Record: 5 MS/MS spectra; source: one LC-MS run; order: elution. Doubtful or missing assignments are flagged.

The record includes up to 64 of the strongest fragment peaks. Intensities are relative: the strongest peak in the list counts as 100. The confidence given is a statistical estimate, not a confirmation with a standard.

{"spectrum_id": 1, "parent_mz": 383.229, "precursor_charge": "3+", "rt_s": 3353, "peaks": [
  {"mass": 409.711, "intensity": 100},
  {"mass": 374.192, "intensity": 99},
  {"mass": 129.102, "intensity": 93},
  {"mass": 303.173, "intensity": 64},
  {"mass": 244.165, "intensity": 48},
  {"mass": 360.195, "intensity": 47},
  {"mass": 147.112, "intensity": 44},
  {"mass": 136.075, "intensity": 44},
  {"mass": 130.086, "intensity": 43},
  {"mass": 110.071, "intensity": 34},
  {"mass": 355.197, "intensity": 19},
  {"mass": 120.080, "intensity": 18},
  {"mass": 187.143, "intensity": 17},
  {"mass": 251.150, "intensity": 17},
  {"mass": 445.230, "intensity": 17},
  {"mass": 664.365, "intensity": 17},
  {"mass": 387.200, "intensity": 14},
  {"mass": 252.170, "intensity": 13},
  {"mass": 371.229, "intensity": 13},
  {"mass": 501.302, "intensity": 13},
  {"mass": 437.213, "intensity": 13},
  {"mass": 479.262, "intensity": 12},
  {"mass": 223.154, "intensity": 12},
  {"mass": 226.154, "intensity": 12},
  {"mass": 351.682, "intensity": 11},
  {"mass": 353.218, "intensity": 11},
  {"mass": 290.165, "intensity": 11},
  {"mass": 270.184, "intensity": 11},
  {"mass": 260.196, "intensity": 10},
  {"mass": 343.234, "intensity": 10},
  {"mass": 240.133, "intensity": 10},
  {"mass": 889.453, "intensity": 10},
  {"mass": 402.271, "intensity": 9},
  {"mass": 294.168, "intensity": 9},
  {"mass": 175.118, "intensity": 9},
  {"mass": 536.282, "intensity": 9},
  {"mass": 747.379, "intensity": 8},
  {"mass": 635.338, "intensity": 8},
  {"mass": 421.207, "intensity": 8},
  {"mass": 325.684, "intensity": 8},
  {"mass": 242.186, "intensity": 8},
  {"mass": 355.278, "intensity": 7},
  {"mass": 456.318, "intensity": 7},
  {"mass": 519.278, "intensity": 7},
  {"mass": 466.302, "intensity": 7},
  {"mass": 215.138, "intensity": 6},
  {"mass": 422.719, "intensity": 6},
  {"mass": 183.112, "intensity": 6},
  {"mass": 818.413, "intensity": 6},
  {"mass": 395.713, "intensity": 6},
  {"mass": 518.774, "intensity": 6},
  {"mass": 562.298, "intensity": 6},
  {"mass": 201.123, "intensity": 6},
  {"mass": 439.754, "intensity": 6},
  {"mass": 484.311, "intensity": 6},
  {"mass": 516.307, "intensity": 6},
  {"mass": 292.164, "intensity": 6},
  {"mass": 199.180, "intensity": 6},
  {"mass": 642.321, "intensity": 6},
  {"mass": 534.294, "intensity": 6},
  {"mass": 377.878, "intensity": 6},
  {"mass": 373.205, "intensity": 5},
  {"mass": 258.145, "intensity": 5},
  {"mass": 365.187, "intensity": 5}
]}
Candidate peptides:
1. [Formyl]-KITIYKEPK (confidence 0.40)
2. K[Formyl]ITIYKEPK (confidence 0.25)
3. KIT[Formyl]IYKEPK (confidence 0.05)
These differ only in where the modification sits.
Assigned peaks (first sequence):
129.10 → a1
244.17 → y2
147.11 → y1
136.08 → imm Y
130.09 → y1-NH3
355.20 → y3-H2O
664.37 → y5
252.17 → b2-H2O
371.23 → b3
501.30 → y4
226.15 → y2-H2O
353.22 → b3-H2O
270.18 → b2
343.23 → a3
421.21 → internal YKE
242.19 → a2
456.32 → a4
466.30 → b4-H2O
439.75 → y7^2
484.31 → b4
534.29 → internal IYKE
373.21 → y3

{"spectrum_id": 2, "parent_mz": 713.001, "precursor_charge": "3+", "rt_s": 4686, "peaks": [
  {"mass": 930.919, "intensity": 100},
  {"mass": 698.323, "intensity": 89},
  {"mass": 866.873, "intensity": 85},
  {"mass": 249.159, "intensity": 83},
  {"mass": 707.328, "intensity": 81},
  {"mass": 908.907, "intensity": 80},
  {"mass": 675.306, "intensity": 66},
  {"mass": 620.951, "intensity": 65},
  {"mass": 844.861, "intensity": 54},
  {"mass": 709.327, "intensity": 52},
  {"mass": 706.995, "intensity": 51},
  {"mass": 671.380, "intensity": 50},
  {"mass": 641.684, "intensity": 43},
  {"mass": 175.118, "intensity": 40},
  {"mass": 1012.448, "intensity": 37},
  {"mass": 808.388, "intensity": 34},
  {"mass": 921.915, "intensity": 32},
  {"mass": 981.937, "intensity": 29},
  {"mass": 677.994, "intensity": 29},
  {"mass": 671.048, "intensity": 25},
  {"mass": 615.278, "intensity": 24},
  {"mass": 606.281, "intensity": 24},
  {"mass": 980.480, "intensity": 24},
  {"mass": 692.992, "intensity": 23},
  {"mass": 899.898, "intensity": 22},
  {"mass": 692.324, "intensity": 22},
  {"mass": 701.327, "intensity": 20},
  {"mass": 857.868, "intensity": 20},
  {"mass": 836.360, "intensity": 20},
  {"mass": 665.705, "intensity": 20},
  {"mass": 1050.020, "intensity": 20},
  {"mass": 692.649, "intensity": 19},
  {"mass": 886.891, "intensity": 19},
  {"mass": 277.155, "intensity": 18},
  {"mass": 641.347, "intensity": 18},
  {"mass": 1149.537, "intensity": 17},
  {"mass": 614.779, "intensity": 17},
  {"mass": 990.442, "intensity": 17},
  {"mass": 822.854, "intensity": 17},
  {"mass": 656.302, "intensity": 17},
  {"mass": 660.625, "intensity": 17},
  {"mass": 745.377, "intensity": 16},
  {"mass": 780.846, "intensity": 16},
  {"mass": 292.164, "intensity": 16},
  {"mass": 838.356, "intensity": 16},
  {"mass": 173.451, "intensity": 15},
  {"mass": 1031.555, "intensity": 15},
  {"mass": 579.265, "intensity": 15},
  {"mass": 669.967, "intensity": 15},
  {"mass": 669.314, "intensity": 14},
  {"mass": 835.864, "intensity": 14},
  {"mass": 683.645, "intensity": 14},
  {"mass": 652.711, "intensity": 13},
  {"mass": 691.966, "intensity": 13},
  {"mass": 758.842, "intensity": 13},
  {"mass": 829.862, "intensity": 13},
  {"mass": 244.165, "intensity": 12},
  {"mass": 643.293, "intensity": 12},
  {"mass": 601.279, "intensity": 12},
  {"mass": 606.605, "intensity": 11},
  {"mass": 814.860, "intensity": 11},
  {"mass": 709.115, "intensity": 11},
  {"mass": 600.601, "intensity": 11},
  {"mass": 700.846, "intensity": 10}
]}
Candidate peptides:
1. IYKGDIATQEATVSGNFER with a calcium ion in place of two protons (+37.947 Da); the site is not settled (confidence 0.90)
Assigned peaks:
930.92 → y17^2
866.87 → y16^2
249.16 → a2
707.33 → precursor-NH3^3
908.91 → b17-NH3^2
675.31 → y18^3
620.95 → y17^3
709.33 → y6
707.00 → precursor-H2O^3
175.12 → y1
1012.45 → y18^2
808.39 → y7
921.92 → y17-H2O^2
981.94 → b18^2
615.28 → b11^2 13C
980.48 → y9
857.87 → y16-H2O^2
277.16 → b2
614.78 → b11^2
656.30 → b12-H2O^2
780.85 → y14^2
292.16 → internal YK
838.36 → y15^2
579.27 → b10^2
829.86 → y15-NH3^2

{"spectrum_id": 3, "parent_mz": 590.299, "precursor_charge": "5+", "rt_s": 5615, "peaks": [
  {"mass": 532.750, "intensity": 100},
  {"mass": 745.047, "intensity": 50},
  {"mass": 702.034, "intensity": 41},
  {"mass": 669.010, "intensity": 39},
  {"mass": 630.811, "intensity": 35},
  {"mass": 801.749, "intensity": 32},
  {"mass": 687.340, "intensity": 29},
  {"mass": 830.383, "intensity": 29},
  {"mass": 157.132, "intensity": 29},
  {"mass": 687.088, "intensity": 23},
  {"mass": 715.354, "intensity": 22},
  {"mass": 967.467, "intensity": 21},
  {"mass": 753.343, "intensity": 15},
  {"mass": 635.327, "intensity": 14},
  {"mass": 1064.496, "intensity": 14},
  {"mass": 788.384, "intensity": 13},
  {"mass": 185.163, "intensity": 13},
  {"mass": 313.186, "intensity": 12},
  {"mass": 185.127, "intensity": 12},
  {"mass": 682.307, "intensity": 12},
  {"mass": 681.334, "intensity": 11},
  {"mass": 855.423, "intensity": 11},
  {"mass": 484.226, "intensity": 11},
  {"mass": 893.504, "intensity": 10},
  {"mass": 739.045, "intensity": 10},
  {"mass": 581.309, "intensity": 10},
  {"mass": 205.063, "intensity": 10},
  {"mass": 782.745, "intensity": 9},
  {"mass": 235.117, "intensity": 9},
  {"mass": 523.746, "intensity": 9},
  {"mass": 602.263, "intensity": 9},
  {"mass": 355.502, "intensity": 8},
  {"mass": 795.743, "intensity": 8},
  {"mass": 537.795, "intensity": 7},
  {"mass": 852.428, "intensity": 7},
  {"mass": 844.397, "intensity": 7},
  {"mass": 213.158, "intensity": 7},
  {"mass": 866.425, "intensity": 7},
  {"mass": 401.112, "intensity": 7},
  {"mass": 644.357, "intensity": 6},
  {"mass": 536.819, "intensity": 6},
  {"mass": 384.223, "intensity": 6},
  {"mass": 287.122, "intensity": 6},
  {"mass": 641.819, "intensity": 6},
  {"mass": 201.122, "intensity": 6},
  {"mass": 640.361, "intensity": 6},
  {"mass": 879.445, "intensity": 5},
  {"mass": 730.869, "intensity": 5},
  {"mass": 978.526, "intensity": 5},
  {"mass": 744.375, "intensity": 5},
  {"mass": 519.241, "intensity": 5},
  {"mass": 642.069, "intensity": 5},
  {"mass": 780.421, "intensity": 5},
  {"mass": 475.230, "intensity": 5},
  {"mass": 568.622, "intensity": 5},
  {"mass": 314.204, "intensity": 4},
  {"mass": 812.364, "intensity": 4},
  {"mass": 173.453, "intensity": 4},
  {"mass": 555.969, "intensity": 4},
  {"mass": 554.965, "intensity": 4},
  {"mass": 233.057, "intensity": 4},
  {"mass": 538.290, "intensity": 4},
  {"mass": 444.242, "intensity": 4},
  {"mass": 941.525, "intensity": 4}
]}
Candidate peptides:
1. ALQAC[+58.0055]GLEVTSIKDVTPVPHN[+0.9840]GC[+58.0055]RPPK (confidence 0.90)
Assigned peaks:
532.75 → y9^2
745.05 → b21^3
702.03 → y19^3
669.01 → y18^3
630.81 → y11^2
801.75 → y22^3
830.38 → y7
157.13 → a2
635.33 → y17^3
1064.50 → y9
788.38 → y14^2
313.19 → b3
185.13 → b2
681.33 → y12^2
855.42 → y23^3
484.23 → y8^2
205.06 → internal AC[+58.0055]-CO
782.75 → y21^3
235.12 → internal PH
602.26 → b6
355.50 → y9^3
852.43 → y15^2
844.40 → b8
384.22 → b4
201.12 → internal VT
730.87 → y13^2
744.38 → b14^2
568.62 → y15^3
233.06 → internal AC[+58.0055]
444.24 → internal SIKD

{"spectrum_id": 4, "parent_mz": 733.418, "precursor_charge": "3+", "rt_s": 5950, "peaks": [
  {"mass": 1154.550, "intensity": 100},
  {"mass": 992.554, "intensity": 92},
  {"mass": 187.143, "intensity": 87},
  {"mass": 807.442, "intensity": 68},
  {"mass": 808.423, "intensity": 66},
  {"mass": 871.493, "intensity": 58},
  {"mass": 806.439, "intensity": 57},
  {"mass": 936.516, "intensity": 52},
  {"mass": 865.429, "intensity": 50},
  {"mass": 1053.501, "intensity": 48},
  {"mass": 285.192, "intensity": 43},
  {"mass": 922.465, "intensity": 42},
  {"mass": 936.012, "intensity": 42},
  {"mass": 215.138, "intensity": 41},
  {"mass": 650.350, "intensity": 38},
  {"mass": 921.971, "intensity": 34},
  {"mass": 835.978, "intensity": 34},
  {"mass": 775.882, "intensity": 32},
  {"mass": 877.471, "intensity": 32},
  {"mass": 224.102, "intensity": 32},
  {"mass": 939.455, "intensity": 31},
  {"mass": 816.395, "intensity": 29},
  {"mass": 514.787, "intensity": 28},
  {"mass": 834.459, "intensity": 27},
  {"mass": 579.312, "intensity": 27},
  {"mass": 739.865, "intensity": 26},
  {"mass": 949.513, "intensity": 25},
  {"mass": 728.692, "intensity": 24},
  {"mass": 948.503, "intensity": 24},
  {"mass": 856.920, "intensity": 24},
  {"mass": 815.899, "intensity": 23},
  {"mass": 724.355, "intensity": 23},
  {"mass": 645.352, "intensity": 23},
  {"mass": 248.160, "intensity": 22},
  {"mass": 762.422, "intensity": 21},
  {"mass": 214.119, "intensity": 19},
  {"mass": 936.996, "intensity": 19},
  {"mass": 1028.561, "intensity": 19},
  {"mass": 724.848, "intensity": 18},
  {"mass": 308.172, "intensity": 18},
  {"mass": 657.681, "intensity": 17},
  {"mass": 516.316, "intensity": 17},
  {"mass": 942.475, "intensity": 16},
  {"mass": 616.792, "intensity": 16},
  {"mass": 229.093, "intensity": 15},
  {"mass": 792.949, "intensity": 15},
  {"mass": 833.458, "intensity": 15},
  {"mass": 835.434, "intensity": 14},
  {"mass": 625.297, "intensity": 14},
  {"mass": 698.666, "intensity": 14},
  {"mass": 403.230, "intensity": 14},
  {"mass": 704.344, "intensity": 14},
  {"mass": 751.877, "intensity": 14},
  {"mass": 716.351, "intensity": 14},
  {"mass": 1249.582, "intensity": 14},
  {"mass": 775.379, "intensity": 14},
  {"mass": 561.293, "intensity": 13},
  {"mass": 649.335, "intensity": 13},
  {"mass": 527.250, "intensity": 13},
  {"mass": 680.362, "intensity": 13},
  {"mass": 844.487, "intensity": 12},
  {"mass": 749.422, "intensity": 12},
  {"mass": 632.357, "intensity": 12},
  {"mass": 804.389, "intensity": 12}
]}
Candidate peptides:
1. TIIEASQLELNDK[Carboxymethyl]VVAIKR (confidence 0.20)
2. TIIEASQLELNDKVVAIK[Carboxymethyl]R (confidence 0.15)
These differ only in where the modification sits.
Assigned peaks (first sequence):
992.55 → y17^2
187.14 → a2
871.49 → y15^2
936.52 → y16^2 13C
285.19 → y5-NH3^2
936.01 → y16^2
215.14 → b2
835.98 → y14^2

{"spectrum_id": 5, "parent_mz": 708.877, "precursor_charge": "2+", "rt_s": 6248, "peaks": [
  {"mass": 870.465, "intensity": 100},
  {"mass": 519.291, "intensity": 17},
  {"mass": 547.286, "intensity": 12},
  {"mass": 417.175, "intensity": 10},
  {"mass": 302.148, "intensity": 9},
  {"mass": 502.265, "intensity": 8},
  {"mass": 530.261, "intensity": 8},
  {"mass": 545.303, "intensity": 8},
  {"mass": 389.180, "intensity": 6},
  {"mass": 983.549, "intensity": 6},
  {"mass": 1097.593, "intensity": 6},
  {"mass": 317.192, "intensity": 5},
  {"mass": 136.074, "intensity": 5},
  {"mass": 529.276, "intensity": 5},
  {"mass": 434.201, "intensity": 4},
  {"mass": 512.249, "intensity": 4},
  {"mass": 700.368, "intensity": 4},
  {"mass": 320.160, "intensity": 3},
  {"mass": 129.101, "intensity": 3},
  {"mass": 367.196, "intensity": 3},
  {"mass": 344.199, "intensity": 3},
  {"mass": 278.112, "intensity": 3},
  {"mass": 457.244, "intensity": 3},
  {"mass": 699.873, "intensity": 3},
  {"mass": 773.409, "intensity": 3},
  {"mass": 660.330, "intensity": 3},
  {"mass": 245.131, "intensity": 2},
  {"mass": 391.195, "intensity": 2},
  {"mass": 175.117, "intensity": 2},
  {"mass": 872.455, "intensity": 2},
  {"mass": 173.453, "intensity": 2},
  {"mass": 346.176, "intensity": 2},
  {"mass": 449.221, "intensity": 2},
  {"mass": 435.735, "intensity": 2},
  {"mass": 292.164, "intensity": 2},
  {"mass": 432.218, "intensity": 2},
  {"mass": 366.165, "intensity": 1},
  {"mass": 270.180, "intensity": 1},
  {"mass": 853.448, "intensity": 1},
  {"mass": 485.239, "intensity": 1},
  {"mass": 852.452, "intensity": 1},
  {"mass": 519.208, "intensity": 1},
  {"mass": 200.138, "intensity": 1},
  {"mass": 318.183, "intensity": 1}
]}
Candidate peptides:
1. [Formyl]-KYNIPLDIDAAR (confidence 0.80)
Assigned peaks:
870.47 → y8
519.29 → a4
547.29 → b4
417.18 → b3-NH3
302.15 → b2-H2O
530.26 → b4-NH3
545.30 → y5
983.55 → y9
1097.59 → y10
317.19 → y3
136.07 → imm Y
529.28 → b4-H2O
434.20 → b3
700.37 → precursor-NH3^2
320.16 → b2
129.10 → a1
278.11 → internal YN
699.87 → precursor-H2O^2
773.41 → y7
660.33 → y6
391.20 → internal YNI
175.12 → y1
872.46 → b7
435.74 → y8^2
292.16 → a2
432.22 → y4
852.45 → y8-H2O

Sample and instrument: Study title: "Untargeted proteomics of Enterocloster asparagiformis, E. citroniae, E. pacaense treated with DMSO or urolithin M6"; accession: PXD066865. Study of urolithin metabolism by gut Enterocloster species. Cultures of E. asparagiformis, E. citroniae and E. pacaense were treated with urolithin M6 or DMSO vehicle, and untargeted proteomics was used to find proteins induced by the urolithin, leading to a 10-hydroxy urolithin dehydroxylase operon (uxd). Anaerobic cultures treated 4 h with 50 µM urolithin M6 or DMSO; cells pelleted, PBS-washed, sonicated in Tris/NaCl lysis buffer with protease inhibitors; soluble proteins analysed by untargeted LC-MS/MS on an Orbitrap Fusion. Experimental condition: material: cell lysate; treatment: vehicle (DMSO); time: 4 h. Proteins were subjected to digestion with trypsin. Spectrometer: Orbitrap Fusion.